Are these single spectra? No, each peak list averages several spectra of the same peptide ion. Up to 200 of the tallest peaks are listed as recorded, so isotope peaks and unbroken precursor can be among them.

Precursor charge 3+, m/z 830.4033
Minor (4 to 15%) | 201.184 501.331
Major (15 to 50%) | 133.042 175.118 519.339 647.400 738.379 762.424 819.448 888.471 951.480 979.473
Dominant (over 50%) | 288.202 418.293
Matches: {"(itraq8)-LTQDGC(cam)IVC(cam)PSTDSTFDLR": 0.99}
Mods: an iTRAQ 8-plex tag on the N-terminus, carbamidomethylation on C6 and carbamidomethylation on C9
Molecular formula: C97[13C]7H169N28[15N]O37S2
Theoretical neutral mass: 2488.1881 Da
Matched intensity: 91%
Cleavages seen: 9 of 18
Order taken from the database: I7-D13, S14-D17
Marked peaks: 288.202 -> y2; 418.293 -> b1; 133.042 -> C(cam) immonium; 979.473 -> b6; 175.118 -> y1; 738.379 -> y6; 762.424 -> b4; 951.480 -> a6; 819.448 -> b5; 519.339 -> b2; 647.400 -> b3; 501.331 -> b2-H2O

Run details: Source species: Arabidopsis thaliana. Precursors were fragmented using HCD.